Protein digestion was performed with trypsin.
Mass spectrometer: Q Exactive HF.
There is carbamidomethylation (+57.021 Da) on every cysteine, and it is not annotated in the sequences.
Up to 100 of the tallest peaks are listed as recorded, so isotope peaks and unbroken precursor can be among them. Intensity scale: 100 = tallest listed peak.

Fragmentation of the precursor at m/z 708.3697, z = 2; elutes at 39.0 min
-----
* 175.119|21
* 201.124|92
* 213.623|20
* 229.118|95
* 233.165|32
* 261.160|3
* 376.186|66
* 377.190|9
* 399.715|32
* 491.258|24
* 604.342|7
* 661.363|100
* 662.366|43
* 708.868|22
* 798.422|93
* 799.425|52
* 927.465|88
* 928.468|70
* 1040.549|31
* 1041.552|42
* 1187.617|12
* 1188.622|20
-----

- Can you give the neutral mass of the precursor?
  Using (m/z − 1.00728) × 2, the mass is 1414.725 Da.

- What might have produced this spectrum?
  DLFIQ(+0.98)HGLTTNR
Match probability: 99%
Lower-ranked matches: none

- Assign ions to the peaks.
  175.12 y1+, 201.12 a2+, 229.12 b2+, 233.17 int LF-CO, 261.16 int LF, 376.19 b3+, 377.19 b3+ iso1, 399.72 y7++, 491.26 y4+, 604.34 y5+, 661.36 y6+, 662.37 y6+ iso1, 798.42 y7+, 799.43 y7+ iso1, 927.47 y8+, 928.47 y8+ iso1, 1040.55 y9+, 1187.62 y10+

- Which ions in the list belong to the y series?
  y1, y4, y5, y6, y7, y8, y9 and y10.

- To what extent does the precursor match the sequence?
  Taking 708.3675 as the calculated m/z, the error equals +3.1 ppm.

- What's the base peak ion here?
  m/z 661.363: y6+, the last 6 residues (GLTTNR), charge 1+.